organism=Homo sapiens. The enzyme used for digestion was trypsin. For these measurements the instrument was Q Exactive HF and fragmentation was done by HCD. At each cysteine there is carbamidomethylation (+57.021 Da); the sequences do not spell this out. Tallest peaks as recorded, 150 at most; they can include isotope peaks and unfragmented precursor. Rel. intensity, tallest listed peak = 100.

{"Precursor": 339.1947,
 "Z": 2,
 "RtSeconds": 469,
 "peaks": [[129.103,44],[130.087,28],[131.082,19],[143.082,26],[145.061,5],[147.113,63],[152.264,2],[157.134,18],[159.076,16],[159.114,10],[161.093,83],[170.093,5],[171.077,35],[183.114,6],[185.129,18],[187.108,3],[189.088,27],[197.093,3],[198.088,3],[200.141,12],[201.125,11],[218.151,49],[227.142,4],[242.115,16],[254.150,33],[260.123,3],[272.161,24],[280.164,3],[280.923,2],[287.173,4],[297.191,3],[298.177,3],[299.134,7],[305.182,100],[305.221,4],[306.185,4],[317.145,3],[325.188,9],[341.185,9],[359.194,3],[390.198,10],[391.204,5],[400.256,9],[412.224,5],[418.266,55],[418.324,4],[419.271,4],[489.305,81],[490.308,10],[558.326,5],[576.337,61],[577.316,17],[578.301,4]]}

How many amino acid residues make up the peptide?
The peptide is 7 residues long.

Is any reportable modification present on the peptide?
No, none.

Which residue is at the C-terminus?
K, lysine.

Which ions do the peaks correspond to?
  147.113 y(1)
  218.151 y(2)
  305.182 y(3)
  418.266 y(4)
  489.305 y(5)
  576.337 y(6)
  189.088 b(2)
  260.123 b(3)
  129.103 y(1)-H2O
  130.087 y(1)-NH3
  200.141 y(2)-H2O
  201.125 y(2)-NH3
  287.173 y(3)-H2O
  400.256 y(4)-H2O
  558.326 y(6)-H2O
  171.077 b(2)-H2O
  242.115 b(3)-H2O
  161.093 a(2)
  131.082 int SA-CO
  157.134 int AL-CO
  159.076 int SA
  185.129 int AL
  254.150 int SAL-H2O
  272.161 int SAL
  359.194 int SALS
  306.185 y(3) iso1
  419.271 y(4) iso1
  490.308 y(5) iso1

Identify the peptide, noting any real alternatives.
TSALSAK (confidence 0.99)

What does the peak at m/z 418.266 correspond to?
The ion y(4) gives the peak at m/z 418.266; it corresponds to the last 4 residues (LSAK), charge 1+.

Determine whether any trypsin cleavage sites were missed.
Count: 0.